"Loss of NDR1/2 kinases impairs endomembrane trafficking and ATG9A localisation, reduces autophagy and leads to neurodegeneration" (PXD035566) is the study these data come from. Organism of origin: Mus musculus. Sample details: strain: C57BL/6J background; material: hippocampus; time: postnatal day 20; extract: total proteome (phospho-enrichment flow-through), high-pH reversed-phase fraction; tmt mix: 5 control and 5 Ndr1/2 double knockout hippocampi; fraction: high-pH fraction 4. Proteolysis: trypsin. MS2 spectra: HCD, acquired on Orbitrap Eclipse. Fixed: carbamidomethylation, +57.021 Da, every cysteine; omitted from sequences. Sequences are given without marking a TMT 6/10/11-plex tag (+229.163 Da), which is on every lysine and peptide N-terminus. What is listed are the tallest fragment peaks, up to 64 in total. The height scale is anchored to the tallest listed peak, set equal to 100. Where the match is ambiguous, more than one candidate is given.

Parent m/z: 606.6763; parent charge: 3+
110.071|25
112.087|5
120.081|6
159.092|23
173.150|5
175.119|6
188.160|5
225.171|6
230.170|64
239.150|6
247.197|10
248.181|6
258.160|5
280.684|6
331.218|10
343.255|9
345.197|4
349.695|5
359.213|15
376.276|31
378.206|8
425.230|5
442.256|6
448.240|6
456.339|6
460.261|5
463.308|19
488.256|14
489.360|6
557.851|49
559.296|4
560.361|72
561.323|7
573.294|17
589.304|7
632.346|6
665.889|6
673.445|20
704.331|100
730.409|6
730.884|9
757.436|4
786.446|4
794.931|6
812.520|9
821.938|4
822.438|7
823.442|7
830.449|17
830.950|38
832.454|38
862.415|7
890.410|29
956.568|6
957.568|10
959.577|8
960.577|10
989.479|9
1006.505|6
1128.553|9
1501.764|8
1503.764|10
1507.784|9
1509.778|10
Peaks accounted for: 112.09: imm(R-NH3), 159.09: imm(W), 230.17: tag ion, 280.68: y3++, 331.22: a1, 359.21: b1, 376.28: y1, 442.26: int WVR, 460.26: a2, 463.31: y2, 488.26: b2, 557.85: y7++, 560.36: y3, 573.29: b7++, 589.30: b3, 665.89: y9++, 673.45: y4, 704.33: b4, 730.41: y10++, 812.52: y5-NH3, 862.42: a5, 890.41: b5, 989.48: b6, 1128.55: b7-NH3
Peptide candidates:
#1 EETDWVRLPSK - 99%
Elemental formula: C76[13C]8H134N18[15N]2O24 | Precursor error: -1.0 ppm | Bonds covered: 10 of 10 | Taxon: Mus musculus | Peptide ends: one end was not made by the enzyme